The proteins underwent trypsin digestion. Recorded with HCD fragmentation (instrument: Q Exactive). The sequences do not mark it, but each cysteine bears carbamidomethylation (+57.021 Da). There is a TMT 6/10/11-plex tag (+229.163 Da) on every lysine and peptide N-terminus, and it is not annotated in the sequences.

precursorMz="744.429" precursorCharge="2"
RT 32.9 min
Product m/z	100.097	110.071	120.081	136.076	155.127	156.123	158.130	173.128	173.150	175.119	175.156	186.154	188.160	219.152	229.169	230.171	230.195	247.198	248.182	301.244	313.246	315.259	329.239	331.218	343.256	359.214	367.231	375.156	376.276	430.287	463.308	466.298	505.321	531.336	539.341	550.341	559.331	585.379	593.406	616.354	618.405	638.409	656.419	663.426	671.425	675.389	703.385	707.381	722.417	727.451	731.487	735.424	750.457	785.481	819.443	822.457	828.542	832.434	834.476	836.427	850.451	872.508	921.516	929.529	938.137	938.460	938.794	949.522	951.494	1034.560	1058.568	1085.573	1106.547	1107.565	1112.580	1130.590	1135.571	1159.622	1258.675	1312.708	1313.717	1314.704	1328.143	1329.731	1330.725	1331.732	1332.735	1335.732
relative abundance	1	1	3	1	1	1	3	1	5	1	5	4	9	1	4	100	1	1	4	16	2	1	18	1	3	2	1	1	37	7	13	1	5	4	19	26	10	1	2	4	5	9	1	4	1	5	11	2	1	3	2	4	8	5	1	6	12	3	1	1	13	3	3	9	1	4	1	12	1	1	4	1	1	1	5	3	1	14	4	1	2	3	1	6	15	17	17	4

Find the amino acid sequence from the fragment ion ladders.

Since the precursor at m/z 744.429 has charge 2+, its neutral mass is 1486.843 Da.

y-ion series, C-terminus onward, starting at 19.018 (water plus a proton):
y1 376.276: +357.258 = K(+229.16)
y2 539.341: +163.065 = Y
y3 638.409: +99.068 = V
y4 785.481: +147.072 = F
y5 872.508: +87.027 = S
y6 929.529: +57.021 = G
y7 1058.568: +129.039 = E
y8 1159.622: +101.054 = T
From the end of the y ladder to the whole peptide (MH+): 328.23 = V with the terminal +229.16

b series, N-terminal residue first, counted from a proton (1.007):
b1 329.239: +328.232 = V with the terminal +229.16
b2 430.287: +101.048 = T
b3 559.331: +129.044 = E
b4 616.354: +57.023 = G
b5 703.385: +87.031 = S
b6 850.451: +147.066 = F
b7 949.522: +99.071 = V
b8 1112.580: +163.058 = Y
Between the last b ion and the whole peptide (MH+ - H2O): 357.26 = K(+229.16)

Result: VTEGSFVYK, 1486.844 Da (calculated).

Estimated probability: 99%
Peaks accounted for: 120.081 immonium F | 136.076 immonium Y | 230.171 intact tag | 301.244 a_1 | 329.239 b_1 | 376.276 y_1 | 430.287 b_2 | 531.336 a_3 | 539.341 y_2 | 559.331 b_3 | 616.354 b_4 | 638.409 y_3 | 675.389 a_5 | 703.385 b_5 | 735.424 prec-H2O²⁺ | 785.481 y_4 | 822.457 a_6 | 832.434 b_6-H2O | 850.451 b_6 | 872.508 y_5 | 929.529 y_6 | 949.522 b_7 | 1058.568 y_7 | 1112.580 b_8 | 1159.622 y_8